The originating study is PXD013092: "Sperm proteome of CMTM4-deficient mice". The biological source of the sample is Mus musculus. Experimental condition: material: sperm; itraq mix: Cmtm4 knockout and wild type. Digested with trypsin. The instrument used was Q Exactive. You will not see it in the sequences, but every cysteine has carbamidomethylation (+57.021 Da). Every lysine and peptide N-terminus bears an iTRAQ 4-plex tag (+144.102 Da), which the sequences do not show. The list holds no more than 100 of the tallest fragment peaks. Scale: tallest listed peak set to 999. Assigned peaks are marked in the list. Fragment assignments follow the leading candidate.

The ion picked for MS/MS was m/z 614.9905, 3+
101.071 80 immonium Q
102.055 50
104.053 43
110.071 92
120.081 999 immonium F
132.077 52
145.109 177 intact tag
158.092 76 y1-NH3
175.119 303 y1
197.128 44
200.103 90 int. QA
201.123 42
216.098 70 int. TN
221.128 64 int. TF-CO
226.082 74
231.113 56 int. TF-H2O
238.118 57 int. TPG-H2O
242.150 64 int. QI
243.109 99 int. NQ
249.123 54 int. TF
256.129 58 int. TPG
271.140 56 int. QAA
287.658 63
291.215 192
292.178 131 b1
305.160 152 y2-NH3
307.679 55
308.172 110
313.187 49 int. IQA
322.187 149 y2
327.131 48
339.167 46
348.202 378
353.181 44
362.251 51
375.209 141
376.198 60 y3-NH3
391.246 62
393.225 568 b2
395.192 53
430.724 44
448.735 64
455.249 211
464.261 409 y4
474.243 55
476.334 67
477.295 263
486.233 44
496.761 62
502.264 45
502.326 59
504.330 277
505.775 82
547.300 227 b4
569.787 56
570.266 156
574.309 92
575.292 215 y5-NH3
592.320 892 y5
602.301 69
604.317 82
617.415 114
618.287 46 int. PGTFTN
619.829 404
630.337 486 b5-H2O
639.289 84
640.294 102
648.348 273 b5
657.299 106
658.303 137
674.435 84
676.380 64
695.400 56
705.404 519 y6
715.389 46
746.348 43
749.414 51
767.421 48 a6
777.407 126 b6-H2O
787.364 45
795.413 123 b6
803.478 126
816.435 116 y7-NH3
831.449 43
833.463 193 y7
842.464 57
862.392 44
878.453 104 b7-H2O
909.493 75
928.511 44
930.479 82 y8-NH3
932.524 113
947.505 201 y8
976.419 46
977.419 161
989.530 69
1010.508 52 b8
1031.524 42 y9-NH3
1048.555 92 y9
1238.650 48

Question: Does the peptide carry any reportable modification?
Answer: No.

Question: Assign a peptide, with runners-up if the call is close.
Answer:
- FTPGTFTNQIQAAFR, 0.99

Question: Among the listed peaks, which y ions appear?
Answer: y1, y2, y4, y5, y6, y7, y8 and y9.

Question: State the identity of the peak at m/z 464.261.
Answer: m/z 464.261 corresponds to y4, i.e. the last 4 residues (AAFR), charge 1+.